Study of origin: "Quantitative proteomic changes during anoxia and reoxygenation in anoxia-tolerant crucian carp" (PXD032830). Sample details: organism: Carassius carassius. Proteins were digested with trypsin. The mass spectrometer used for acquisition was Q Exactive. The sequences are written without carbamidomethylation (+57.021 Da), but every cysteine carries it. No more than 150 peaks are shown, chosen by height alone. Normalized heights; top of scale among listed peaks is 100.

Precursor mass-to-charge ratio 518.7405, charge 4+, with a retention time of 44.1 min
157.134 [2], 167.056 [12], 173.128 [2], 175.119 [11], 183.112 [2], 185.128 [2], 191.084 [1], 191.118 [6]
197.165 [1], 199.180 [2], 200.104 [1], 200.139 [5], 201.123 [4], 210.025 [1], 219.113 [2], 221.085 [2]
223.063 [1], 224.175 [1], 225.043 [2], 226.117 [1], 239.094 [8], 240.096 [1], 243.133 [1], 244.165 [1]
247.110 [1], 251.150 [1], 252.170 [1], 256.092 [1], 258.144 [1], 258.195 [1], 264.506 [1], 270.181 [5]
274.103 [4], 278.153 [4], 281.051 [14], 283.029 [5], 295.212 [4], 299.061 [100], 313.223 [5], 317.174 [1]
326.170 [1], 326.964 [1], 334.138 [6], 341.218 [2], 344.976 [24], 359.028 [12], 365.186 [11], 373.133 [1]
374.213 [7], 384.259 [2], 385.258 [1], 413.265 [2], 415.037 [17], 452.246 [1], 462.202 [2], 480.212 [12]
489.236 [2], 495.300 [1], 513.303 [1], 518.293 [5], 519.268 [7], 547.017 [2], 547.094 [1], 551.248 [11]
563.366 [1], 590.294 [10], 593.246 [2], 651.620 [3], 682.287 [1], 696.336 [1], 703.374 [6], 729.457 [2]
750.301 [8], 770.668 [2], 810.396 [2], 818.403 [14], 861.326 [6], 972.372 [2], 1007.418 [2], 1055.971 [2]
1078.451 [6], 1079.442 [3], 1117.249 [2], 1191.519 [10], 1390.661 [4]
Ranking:
#1 AKLAEQAERYDDMADSMK	secure
PTMs: none
Theoretical neutral mass: 2070.9350 Da
Intensity explained: 14%
Backbone bonds with an ion: 9 of 17
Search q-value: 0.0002
Identified fragments:
  183.112 b2-NH3
  200.139 b2
  278.153 y2
  295.212 b3-H2O
  313.223 b3
  365.186 y3
  384.259 b4
  462.202 y4-H2O
  480.212 y4
  513.303 b5
  551.248 y5
  682.287 y6
  1390.661 b12